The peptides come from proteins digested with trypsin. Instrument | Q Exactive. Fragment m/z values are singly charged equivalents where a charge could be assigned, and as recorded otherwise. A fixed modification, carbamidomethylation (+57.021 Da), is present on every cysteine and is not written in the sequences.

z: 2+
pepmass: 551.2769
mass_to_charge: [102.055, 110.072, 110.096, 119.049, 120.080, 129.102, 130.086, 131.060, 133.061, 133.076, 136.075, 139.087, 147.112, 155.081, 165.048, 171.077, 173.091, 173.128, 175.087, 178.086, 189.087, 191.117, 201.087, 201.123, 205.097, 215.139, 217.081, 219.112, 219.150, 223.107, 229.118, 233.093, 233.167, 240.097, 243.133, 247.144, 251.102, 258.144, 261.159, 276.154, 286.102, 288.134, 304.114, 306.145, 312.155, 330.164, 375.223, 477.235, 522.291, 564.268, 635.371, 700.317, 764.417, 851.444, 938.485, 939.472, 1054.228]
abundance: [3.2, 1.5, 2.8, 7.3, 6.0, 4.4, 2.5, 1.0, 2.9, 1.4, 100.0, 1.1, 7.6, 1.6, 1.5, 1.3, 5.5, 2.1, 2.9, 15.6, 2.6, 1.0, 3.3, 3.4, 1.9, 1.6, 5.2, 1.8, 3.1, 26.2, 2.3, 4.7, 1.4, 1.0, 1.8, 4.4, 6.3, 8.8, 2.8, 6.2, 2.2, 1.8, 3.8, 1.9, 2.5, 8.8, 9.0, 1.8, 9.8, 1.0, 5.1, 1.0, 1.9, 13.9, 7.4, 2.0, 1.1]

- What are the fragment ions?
  * 147.112 = y1 +K
* 276.154 = y2 +E
* 375.223 = y3 +V
* 522.291 = y4 +F
* 635.371 = y5 +I
* 764.417 = y6 +E
* 851.444 = y7 +S
* 938.485 = y8 +S
* 251.102 = b2 +YS
* 129.102 = y1-H2O
* 130.086 = y1-NH3
* 258.144 = y2-H2O
* 233.093 = b2-H2O
* 223.107 = a2
* 189.087 = SE-CO internal
* 201.123 = VE-CO internal
* 215.139 = EI-CO internal
* 217.081 = SE internal
* 219.150 = FV-CO internal
* 229.118 = VE internal
* 243.133 = EI internal
* 247.144 = FV internal
* 261.159 = IF internal
* 286.102 = SSE-H2O internal
* 304.114 = SSE internal
* 312.155 = SEI-H2O internal
* 330.164 = SEI internal
* 477.235 = SEIF internal
* 102.055 = imm E
* 120.080 = imm F
* 136.075 = imm Y

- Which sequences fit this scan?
  1) YSSEIFVEK 99%